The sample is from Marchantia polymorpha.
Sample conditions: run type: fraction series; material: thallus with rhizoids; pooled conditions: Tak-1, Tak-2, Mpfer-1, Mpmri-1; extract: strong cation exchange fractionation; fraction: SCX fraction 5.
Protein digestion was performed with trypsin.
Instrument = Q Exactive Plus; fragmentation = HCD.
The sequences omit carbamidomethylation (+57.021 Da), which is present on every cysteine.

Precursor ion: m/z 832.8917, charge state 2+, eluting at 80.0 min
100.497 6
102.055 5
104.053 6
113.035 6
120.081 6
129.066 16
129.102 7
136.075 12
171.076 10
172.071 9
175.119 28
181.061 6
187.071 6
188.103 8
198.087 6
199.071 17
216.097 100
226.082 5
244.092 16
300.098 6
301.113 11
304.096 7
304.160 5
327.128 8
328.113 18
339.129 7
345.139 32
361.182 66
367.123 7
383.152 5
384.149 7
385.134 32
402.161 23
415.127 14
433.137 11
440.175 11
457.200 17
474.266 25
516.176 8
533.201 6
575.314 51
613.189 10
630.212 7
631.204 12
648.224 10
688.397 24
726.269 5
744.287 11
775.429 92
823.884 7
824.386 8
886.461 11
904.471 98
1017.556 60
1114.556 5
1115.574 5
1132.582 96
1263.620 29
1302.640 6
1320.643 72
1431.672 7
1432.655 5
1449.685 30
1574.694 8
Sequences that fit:
1. TNEGMDLESLTIGER - secure, 99%
PTMs: none | Monoisotopic mass: 1663.7723 Da | Mass error: -2.1 ppm | Matched intensity: 86% | Bond coverage: 13 of 14 | Residues the ladder does not order: T1-N2
Peak annotations:
m/z 102.06: Imm-E
m/z 104.05: Imm-M
m/z 175.12: y1
m/z 187.07: internal EG
m/z 188.10: a2
m/z 198.09: b2-H2O
m/z 199.07: b2-NH3
m/z 216.10: b2
m/z 226.08: internal NE-H2O
m/z 244.09: internal NE
m/z 301.11: internal NEG
m/z 304.10: internal GMD
m/z 304.16: y2
m/z 327.13: b3-H2O
m/z 328.11: b3-NH3
m/z 345.14: b3
m/z 361.18: y3
m/z 384.15: b4-H2O
m/z 385.13: b4-NH3
m/z 402.16: b4
m/z 433.14: internal EGMD
m/z 474.27: y4
m/z 516.18: b5-NH3
m/z 533.20: b5
m/z 575.31: y5
m/z 630.21: b6-H2O
m/z 631.20: b6-NH3
m/z 648.22: b6
m/z 688.40: y6
m/z 744.29: b7-NH3
m/z 775.43: y7
m/z 823.88: prec-H2O++
m/z 824.39: prec-NH3++
m/z 886.46: y8-H2O
m/z 904.47: y8
m/z 1017.56: y9
m/z 1132.58: y10
m/z 1263.62: y11
m/z 1302.64: y12-H2O
m/z 1320.64: y12
m/z 1431.67: y13-H2O
m/z 1432.66: y13-NH3
m/z 1449.69: y13